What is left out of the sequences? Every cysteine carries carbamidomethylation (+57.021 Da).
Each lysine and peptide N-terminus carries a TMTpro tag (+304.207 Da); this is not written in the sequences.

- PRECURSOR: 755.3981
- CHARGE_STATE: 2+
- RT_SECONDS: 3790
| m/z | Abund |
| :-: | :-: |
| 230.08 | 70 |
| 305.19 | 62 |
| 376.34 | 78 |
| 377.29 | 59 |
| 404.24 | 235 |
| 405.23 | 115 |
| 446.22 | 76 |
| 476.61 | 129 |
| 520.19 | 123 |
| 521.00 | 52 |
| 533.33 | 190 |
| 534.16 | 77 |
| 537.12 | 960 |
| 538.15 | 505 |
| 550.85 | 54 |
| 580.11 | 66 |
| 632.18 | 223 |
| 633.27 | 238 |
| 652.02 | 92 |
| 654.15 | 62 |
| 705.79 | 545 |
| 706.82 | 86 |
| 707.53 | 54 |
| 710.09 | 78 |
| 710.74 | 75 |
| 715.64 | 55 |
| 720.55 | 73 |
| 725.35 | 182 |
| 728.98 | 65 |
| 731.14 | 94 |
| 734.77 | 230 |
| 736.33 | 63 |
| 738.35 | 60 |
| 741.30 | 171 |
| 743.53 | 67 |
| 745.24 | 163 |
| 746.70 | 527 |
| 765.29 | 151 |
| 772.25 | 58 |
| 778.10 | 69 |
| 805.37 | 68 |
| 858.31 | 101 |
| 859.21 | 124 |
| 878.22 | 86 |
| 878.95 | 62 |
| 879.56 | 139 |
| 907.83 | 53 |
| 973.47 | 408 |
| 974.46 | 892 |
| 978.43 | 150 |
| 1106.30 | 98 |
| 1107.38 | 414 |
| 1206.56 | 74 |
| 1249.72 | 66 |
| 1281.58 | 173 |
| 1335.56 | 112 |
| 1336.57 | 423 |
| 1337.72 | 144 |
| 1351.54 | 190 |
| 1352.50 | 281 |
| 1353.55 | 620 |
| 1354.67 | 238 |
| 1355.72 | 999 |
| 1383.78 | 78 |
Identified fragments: 537.12 y(4), 652.02 y(5), 765.29 y(6), 878.22 y(7), 1106.30 y(9), 404.24 b(1), 533.33 b(2), 632.18 b(3), 973.47 b(6), 1335.56 b(9), 520.19 y(4)-NH3, 376.34 a(1), 746.70 precursor-H2O(2+), 521.00 y(4)-NH3 M+1, 534.16 b(2) M+1
Rank 1: VEVILDCSDR
Confidence: 99%
Other candidates: none
Mods: only the fixed ones | Elemental formula: C57[13C]7H109N15[15N]2O22S | Calculated monoisotopic mass: 1508.7829 Da | Precursor error: -0.9 ppm | Intensity explained: 28% | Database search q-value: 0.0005 | Precursor neutral mass: 1508.782 Da | Order not shown by the fragments: C7-D9

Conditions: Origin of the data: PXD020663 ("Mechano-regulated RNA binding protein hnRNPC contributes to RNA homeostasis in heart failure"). The sample is from Homo sapiens. Proteins were digested with trypsin. Fragmentation by CID; spectra measured on Orbitrap Fusion Lumos. Low-resolution MS/MS; allow 0.5 m/z on fragment masses.